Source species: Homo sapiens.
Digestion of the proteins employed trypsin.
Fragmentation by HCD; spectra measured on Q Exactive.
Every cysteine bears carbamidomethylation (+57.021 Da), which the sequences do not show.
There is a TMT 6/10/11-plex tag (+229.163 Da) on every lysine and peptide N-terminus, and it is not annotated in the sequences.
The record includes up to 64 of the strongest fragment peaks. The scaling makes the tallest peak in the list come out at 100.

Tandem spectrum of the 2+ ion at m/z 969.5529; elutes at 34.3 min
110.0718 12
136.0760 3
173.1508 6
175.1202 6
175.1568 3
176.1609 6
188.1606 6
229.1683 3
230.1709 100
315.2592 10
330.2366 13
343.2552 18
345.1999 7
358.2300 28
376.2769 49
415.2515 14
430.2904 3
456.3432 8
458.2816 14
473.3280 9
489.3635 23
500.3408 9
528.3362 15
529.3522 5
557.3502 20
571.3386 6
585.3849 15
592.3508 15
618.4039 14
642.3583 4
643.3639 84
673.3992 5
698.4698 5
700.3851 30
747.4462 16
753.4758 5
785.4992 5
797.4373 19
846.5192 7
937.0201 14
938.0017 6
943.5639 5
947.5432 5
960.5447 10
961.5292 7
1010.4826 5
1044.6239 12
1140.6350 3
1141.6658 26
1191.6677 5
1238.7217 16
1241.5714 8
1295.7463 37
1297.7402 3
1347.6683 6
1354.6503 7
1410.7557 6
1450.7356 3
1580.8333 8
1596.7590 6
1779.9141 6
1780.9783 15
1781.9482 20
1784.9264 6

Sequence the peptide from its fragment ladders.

The precursor, m/z 969.5529 with charge state 2+, has neutral mass 1937.091 Da.

Here is the y series, read from the C-terminus and starting from water plus a proton (19.018):
y1 376.2769: +357.2591 = K(+229.16)
y2 489.3635: +113.0866 = L/I
y3 618.4039: +129.0404 = E
y4 747.4462: +129.0423 = E
y5 846.5192: +99.0730 = V
y7 1044.6239: +198.1047 = a gap that fits P + T (order open)
y8 1141.6658: +97.0419 = P
y9 1238.7217: +97.0559 = P
y10 1295.7463: +57.0246 = G
Going from the last y ion to the whole peptide (MH+): 642.35 = a gap, not read here

b ions read from the N-terminal end; the starting point is a proton (1.007):
b1 358.2300: +357.2227 = Q with the terminal +229.16
b2 415.2515: +57.0215 = G
b3 528.3362: +113.0847 = L/I
b4 643.3639: +115.0277 = D
b5 700.3851: +57.0212 = G
b6 797.4373: +97.0522 = P
b? 1191.6677: +394.2304 = a gap, not read here

So far the sequence reads QGLDGPP(198.1047 Da)VEELK, with masses in place of the unread parts. Read L as L or I.

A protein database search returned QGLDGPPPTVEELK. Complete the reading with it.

PT accounts for the 198.1047 gap (calc. 198.100).
The peptide's calculated mass is 1937.088 Da.

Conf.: 0.99
Fragment assignments: 376.2769 (y1) | 489.3635 (y2) | 618.4039 (y3) | 747.4462 (y4) | 846.5192 (y5) | 1044.6239 (y7) | 1141.6658 (y8) | 571.3386 (y8^2) | 1238.7217 (y9) | 1295.7463 (y10) | 358.2300 (b1) | 415.2515 (b2) | 528.3362 (b3) | 643.3639 (b4) | 700.3851 (b5) | 797.4373 (b6) | 1191.6677 (b10) | 330.2366 (a1) | 500.3408 (a3) | 960.5447 (p-H2O^2) | 230.1709 (intact tag)
Probable second peptide in the scan: ILELSGSSSEDSEK [z=2] - 456.3432 (b2) | 585.3849 (b3) | 592.3508 (y3) | 698.4698 (b4) | 785.4992 (b5) | 1010.4826 (y7) | 1241.5714 (y10) | 1354.6503 (y11)